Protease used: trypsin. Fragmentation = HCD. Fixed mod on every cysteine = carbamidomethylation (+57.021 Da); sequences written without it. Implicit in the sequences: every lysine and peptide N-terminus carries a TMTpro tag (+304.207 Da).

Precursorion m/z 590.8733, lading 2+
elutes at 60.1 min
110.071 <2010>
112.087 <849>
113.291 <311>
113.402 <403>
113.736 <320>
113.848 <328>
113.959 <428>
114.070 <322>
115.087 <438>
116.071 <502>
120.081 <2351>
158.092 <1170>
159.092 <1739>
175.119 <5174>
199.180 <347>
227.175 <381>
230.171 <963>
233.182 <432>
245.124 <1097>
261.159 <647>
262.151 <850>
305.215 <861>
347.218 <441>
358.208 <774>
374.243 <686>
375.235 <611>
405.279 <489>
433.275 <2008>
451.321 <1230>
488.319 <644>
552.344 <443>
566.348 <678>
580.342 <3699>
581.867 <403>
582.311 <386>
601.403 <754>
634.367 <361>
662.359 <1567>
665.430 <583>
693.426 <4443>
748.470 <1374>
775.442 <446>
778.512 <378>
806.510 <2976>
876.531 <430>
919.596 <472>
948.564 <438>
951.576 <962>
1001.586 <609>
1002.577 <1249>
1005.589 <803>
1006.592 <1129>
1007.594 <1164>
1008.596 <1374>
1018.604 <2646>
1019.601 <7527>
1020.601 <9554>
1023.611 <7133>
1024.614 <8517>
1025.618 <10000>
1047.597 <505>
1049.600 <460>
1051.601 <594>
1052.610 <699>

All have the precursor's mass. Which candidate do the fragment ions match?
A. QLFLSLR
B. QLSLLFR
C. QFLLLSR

C - QFLLLSR.

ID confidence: confident, 99%
Fragment ions: y1 175.119, b3 693.426, b2 580.342, b4 806.510, immonium F 120.081, b1 433.275, y6 748.470, y1-NH3 158.092, y2-NH3 245.124, tag ion 305.215, y2 262.151, immonium R-NH3 112.087, y3-NH3 358.208, y5 601.403, internal FLL 374.243, y4 488.319, y3 375.235, a3 665.430, a1 405.279, b5 919.596, a2 552.344, prec-H2O++ 581.867, a4 778.512